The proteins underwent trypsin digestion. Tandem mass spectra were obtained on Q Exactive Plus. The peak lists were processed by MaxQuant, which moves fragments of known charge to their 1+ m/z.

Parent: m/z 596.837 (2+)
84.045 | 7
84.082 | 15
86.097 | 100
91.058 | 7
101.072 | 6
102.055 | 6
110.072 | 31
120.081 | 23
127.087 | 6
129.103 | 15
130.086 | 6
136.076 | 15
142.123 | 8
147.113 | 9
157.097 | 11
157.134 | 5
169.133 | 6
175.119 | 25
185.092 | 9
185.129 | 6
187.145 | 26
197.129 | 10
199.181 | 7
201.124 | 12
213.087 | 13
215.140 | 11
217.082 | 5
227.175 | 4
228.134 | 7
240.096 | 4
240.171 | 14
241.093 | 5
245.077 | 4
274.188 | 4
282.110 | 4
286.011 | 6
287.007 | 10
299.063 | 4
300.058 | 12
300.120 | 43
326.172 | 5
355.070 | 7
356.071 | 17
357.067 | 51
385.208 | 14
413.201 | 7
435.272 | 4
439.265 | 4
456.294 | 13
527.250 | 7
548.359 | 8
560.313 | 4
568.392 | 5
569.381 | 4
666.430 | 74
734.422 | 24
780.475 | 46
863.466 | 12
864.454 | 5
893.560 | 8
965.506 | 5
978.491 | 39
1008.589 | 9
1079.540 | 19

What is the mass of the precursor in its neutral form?
1191.659 Da, obtained as 2 × (m/z − 1.00728).

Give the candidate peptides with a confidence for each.
SPDINPLPALR [99%]

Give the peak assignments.
L/I immonium 86.097, a2 157.097, y1 175.119, b2 185.092, b3-H2O 282.110, b3 300.120, int. PDI 326.172, a4 385.208, b4 413.201, y4-NH3 439.265, y4 456.294, b5 527.250, y5 569.381, y6 666.430, y7 780.475, y8 893.560, y9 1008.589

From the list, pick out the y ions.
y1, y4, y5, y6, y7, y8 and y9.

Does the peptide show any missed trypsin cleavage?
None present.

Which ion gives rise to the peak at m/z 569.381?
The ion at m/z 569.381 is y5, corresponding to the last 5 residues (LPALR), charge 1+.